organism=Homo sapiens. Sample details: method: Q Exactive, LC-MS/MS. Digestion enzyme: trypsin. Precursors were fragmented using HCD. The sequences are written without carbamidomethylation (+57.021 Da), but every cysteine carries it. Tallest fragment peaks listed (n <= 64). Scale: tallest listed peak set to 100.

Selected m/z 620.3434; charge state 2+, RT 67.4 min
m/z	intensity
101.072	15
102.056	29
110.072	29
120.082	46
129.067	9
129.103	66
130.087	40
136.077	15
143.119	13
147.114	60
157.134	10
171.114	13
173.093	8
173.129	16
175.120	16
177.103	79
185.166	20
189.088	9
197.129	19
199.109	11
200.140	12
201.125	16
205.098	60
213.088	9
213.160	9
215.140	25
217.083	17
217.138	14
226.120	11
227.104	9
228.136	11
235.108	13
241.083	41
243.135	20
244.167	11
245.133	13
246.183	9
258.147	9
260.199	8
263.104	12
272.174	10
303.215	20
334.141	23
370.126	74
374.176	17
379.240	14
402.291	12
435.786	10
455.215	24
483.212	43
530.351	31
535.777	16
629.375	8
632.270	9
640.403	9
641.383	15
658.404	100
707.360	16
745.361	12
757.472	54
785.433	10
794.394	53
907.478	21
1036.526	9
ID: [Gln->pyro-Glu]-QEELVQQVRK (0.99)
PTMs: cyclisation to pyroglutamate on the N-terminus; Chemical formula: C53H90N16O18; Mass error: +8.3 ppm; From protein: Methyl-CpG-binding domain protein 3 (MBD3, O95983); Residues: 228-237; Protein's organism: Homo sapiens; Neutral mass: 1238.672 Da; Order taken from the database: Q1-E2, Q6-V8
Assigned peaks:
101.072	15	imm(Q)
102.056	29	imm(E)
110.072	29	unassigned
120.082	46	unassigned
129.067	9	unassigned
129.103	66	y1-H2O
130.087	40	y1-NH3
136.077	15	unassigned
143.119	13	unassigned
147.114	60	y1
157.134	10	unassigned
171.114	13	unassigned
173.093	8	unassigned
173.129	16	unassigned
175.120	16	unassigned
177.103	79	unassigned
185.166	20	unassigned
189.088	9	unassigned
197.129	19	unassigned
199.109	11	unassigned
200.140	12	unassigned
201.125	16	unassigned
205.098	60	unassigned
213.088	9	a2
213.160	9	unassigned
215.140	25	unassigned
217.083	17	unassigned
217.138	14	unassigned
226.120	11	unassigned
227.104	9	unassigned
228.136	11	unassigned
235.108	13	unassigned
241.083	41	b2
243.135	20	unassigned
244.167	11	unassigned
245.133	13	unassigned
246.183	9	unassigned
258.147	9	unassigned
260.199	8	unassigned
263.104	12	unassigned
272.174	10	unassigned
303.215	20	y2
334.141	23	unassigned
370.126	74	b3
374.176	17	unassigned
379.240	14	y6^2
402.291	12	unassigned
435.786	10	y7^2
455.215	24	a4
483.212	43	b4
530.351	31	unassigned
535.777	16	unassigned
629.375	8	unassigned
632.270	9	unassigned
640.403	9	unassigned
641.383	15	y5-NH3
658.404	100	y5
707.360	16	unassigned
745.361	12	unassigned
757.472	54	y6
785.433	10	unassigned
794.394	53	unassigned
907.478	21	unassigned
1036.526	9	unassigned